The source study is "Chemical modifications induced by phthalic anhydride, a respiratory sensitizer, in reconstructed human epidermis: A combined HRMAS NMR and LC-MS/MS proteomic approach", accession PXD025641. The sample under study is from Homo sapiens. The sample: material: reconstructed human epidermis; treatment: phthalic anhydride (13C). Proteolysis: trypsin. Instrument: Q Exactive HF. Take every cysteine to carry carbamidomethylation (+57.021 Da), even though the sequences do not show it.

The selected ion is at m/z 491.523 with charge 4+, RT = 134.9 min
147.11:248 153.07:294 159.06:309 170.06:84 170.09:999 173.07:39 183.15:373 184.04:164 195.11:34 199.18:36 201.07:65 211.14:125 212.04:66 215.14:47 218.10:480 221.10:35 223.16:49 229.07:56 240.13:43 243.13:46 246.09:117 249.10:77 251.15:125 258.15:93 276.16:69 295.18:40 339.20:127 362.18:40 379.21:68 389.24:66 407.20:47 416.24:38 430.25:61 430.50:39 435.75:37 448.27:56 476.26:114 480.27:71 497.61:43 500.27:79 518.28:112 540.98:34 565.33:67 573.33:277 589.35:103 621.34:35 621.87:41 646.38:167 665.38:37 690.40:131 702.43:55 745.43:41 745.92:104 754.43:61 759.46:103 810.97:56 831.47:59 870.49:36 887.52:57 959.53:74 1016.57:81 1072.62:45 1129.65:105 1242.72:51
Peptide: NMPLQHLLEQIKELEK, probability 0.99
Modifications: none
Chemical formula: C87H147N23O26S
Intensity explained: 48%
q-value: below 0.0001
Source protein: Desmoplakin (DSP, P15924)
Species: Homo sapiens
Interpreted peaks:
- y1, 147.11
- a2, 218.10
- b2-17, 229.07
- b2, 246.09
- y2-18, 258.15
- y2, 276.16
- int(PLQ), 339.20
- int(LQH), 379.21
- y3, 389.24
- y14^4+, 430.25
- y14^4+ isotope, 430.50
- y7-17^2+, 435.75
- int(PLQH), 476.26
- y4-18, 500.27
- y4, 518.28
- y13^3+, 540.98
- y9^2+, 565.33
- y14^3+, 573.33
- int(PLQHL), 589.35
- y10^2+, 621.87
- y5, 646.38
- y11^2+, 690.40
- int(PLQHLL), 702.43
- y12-17^2+, 745.92
- y12^2+, 754.43
- y6, 759.46
- y13^2+, 810.97
- y7-17, 870.49
- y7, 887.52
- y8, 1016.57
- y9, 1129.65
- y10, 1242.72